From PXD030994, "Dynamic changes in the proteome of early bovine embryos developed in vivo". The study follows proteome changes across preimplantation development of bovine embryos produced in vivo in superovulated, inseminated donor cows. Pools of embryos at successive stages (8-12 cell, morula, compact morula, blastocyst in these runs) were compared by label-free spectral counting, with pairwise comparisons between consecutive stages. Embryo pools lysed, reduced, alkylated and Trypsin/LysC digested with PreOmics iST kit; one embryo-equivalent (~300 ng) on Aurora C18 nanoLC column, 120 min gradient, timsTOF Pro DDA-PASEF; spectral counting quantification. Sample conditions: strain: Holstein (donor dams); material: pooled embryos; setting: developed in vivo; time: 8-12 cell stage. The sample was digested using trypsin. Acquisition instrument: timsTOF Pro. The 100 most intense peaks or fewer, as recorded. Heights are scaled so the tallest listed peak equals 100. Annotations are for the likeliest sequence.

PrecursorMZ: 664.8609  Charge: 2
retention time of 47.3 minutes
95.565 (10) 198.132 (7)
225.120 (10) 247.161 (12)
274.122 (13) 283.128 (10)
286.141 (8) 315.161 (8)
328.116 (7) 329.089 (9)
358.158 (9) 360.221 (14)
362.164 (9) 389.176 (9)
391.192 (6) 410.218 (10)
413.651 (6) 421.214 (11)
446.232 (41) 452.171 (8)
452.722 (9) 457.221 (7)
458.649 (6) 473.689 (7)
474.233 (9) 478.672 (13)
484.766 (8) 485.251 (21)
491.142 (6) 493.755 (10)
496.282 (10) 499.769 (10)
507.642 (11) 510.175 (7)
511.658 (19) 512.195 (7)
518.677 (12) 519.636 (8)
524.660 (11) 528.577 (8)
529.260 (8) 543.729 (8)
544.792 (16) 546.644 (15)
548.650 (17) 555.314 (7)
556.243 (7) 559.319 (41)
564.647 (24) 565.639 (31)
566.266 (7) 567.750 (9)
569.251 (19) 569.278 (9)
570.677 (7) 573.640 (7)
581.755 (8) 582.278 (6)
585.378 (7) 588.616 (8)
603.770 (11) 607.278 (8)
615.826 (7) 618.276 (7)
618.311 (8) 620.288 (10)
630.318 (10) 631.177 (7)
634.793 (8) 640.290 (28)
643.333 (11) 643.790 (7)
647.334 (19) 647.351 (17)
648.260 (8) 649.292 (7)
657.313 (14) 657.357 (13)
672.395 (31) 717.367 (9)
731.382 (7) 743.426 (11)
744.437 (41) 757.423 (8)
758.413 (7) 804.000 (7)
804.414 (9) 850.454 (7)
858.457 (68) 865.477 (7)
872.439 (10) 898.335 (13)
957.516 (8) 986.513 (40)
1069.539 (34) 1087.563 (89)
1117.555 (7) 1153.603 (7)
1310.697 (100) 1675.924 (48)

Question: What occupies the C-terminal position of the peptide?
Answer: Arginine, R.

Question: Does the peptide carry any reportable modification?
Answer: Nope.

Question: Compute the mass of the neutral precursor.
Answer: That works out to 1327.707 Da: (m/z − 1.00728) × 2.

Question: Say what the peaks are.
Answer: y4 = 446.232, y5 = 559.319, y6 = 672.395, y7 = 743.426, y8 = 858.457, y9 = 986.513, y9++ = 493.755, y10 = 1087.563, b6 = 657.313, y9-NH3++ = 485.251, y10-H2O = 1069.539, b2-NH3 = 225.120, b5-NH3 = 569.251, b6-NH3 = 640.290, b8-H2O = 865.477

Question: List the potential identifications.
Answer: QITQDALLAEAR
Certainty: 99%
Competing matches: n/a